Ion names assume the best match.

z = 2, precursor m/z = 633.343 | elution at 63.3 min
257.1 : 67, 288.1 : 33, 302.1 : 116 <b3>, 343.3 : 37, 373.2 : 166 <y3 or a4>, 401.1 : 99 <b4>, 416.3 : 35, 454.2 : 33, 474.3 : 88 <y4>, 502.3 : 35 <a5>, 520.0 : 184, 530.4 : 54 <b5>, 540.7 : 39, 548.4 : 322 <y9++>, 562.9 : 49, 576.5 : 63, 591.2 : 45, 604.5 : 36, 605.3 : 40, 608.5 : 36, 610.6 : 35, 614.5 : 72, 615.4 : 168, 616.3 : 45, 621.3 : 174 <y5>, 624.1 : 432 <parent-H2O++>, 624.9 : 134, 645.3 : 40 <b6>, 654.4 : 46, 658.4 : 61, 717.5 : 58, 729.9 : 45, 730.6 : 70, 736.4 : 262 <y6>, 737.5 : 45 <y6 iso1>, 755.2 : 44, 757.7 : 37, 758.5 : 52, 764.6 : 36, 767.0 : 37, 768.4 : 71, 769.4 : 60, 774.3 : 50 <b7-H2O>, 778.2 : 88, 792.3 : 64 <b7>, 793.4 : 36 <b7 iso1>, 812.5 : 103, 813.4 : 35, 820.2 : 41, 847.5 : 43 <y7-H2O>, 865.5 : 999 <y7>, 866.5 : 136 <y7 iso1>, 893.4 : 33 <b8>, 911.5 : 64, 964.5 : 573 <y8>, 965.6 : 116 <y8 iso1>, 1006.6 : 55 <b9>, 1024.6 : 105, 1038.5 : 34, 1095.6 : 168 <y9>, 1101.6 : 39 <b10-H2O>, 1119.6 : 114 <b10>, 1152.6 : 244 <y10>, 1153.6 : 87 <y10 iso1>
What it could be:
  IGMVEDFTLIK | confident, 99%
Mods: none | Chemical formula: C58H96N12O17S | Monoisotopic mass: 1264.6737 Da | Bond coverage: 10 of 10 | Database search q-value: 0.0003 | Observed mass: 1264.671 Da

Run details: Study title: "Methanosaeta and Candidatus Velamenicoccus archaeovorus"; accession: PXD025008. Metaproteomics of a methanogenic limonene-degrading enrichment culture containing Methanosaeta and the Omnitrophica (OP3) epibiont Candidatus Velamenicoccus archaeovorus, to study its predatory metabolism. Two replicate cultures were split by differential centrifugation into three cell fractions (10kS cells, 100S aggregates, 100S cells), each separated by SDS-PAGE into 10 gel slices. The sample was digested using trypsin. Spectra were acquired by CID fragmentation; the instrument was LTQ Orbitrap Velos. Low-resolution MS/MS; allow 0.5 m/z on fragment masses.